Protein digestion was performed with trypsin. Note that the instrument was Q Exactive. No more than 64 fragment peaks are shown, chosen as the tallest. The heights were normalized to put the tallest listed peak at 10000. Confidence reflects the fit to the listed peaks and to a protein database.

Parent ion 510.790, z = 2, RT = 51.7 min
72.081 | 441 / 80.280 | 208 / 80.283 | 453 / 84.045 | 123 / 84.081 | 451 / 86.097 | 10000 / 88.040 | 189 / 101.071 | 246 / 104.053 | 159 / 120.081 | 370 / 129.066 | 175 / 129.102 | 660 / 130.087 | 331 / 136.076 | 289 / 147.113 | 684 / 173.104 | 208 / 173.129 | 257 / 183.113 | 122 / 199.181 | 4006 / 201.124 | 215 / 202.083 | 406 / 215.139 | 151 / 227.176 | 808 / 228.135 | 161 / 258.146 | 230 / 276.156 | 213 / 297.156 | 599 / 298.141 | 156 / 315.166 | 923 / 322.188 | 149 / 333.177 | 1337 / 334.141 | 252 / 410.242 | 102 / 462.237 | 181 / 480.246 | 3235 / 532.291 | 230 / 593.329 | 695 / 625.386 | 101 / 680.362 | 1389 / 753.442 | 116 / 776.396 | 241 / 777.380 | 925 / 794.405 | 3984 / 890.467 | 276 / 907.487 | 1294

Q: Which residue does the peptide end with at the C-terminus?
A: K (lysine).

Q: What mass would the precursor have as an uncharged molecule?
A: Using (m/z − 1.00728) × 2, the mass is 1019.565 Da.

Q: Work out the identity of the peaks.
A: imm(E-H2O) (84.05); imm(K-NH3) (84.08); imm(L/I) (86.10); imm(F) (120.08); y1-H2O (129.10); y1-NH3 (130.09); y1 (147.11); internal-SI-CO (173.13); internal-SI-H2O (183.11); a2 (199.18); internal-SI (201.12); internal-NS (202.08); b2 (227.18); internal-LN (228.14); y2-H2O (258.15); y2 (276.16); y3-H2O (315.17); y3 (333.18); internal-FGE (334.14); b4-H2O (410.24); y4-H2O (462.24); y4 (480.25); y5 (593.33); y6 (680.36); y7-H2O (776.40); y7-NH3 (777.38); y7 (794.41); y8-NH3 (890.47); y8 (907.49)

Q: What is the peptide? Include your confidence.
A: LLNSIFGEK - confident, 99%

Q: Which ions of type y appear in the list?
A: y1, y2, y3, y4, y5, y6, y7 and y8.

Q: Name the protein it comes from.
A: DNA-directed RNA polymerase subunit beta (rpoB, A0A0B7GX19, Treponema phagedenis), residues 865 to 873 (not unique: other genes encoding it, 4).

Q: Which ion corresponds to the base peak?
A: The ion imm(L/I) accounts for m/z 86.097: the immonium ion of leucine or isoleucine.